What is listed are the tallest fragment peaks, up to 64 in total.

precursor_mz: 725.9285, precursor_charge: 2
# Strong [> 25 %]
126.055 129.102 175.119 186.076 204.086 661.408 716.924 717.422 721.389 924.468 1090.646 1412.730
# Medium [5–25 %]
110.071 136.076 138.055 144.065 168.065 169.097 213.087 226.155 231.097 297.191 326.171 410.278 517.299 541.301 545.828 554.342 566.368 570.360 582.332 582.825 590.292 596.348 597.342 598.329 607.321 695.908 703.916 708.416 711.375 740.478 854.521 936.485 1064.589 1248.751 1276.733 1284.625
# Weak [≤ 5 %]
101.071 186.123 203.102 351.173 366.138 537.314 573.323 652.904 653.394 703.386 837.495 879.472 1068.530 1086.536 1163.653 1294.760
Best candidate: ETIPRNPAGKVLR (99%)
Error: +0.6 ppm; Intensity explained: 47%; Cleavages seen: 10 of 12; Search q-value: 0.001; Protein: Probable 4-coumarate--CoA ligase 1 (LOC103505627, A0A3Q0IPY3); Observed mass: 1449.842 Da
Peaks accounted for: y1 +R = 175.119; y7 = 740.478; y8 +N = 854.521; y10 2+ +PR = 554.342; y12 2+ +TI = 661.408; b2 +ET = 231.097; b5 +IPR = 597.342; b6 +N = 711.375; b8 +PA = 879.472; b9 +G = 936.485; b10 +K = 1064.589; b11 +V = 1163.653; b11 2+ = 582.332; b12 +L = 1276.733; y8-NH3 = 837.495; y10-NH3 = 1090.646; y10-NH3 2+ = 545.828; y12-NH3 2+ = 652.904; b2-H2O = 213.087; b3-H2O = 326.171; b11-H2O 2+ = 573.323; a2 = 203.102; a12 = 1248.751; p-H2O 2+ = 716.924; p-NH3 2+ = 717.422; PA internal = 169.097; GK internal = 186.123; PAGKVL internal = 566.368

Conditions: The sample material stems from Diaphorina citri. Peptides analyzed as is, no protease digest. Spectra from Orbitrap Fusion Lumos.